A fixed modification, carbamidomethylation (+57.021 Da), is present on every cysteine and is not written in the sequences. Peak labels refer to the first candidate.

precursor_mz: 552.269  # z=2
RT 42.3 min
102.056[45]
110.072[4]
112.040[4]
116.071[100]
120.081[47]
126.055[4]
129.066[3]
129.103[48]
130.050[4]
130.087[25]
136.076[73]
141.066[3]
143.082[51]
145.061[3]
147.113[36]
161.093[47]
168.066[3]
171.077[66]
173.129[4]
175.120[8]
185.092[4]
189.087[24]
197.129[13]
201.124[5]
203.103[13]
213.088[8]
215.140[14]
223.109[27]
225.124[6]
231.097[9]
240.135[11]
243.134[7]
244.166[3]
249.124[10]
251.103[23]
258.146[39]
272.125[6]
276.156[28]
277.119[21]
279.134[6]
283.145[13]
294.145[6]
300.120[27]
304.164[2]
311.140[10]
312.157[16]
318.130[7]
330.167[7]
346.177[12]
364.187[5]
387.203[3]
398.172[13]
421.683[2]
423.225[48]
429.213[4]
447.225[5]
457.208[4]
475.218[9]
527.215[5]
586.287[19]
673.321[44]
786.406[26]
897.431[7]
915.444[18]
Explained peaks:
- 147.113: y1
- 276.156: y2
- 423.225: y3
- 586.287: y4
- 673.321: y5
- 786.406: y6
- 915.444: y7
- 189.087: b2
- 318.130: b3
- 129.103: y1-H2O
- 130.087: y1-NH3
- 258.146: y2-H2O
- 897.431: y7-H2O
- 171.077: b2-H2O
- 300.120: b3-H2O
- 161.093: a2
- 173.129: internal LS-CO
- 201.124: internal LS
- 203.103: internal TE-CO
- 213.088: internal TE-H2O
- 215.140: internal EL-CO
- 223.109: internal SY-CO
- 225.124: internal EL-H2O
- 231.097: internal TE
- 243.134: internal EL
- 249.124: internal FE-CO
- 251.103: internal SY
- 277.119: internal FE
- 283.145: internal YF-CO
- 311.140: internal YF
- 312.157: internal ELS-H2O
- 330.167: internal ELS
- 346.177: internal LSY-H2O
- 364.187: internal LSY
- 398.172: internal SYF
- 527.215: internal SYFE
- 102.056: imm. E
- 120.081: imm. F
- 136.076: imm. Y
Top candidate: STELSYFEK 0.99
Modified residues: none
Calculated mass: 1102.5183 Da
Cleavages seen: 7 of 8
Protein: Methyl-accepting chemotaxis protein (HMPREF9195_00648, A0AA87THF8)
Observed mass: 1102.523 Da

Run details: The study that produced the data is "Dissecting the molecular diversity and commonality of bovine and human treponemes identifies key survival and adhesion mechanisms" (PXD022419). Sample details: material: cell pellet. The protease used was trypsin. The spectra were recorded on Q Exactive.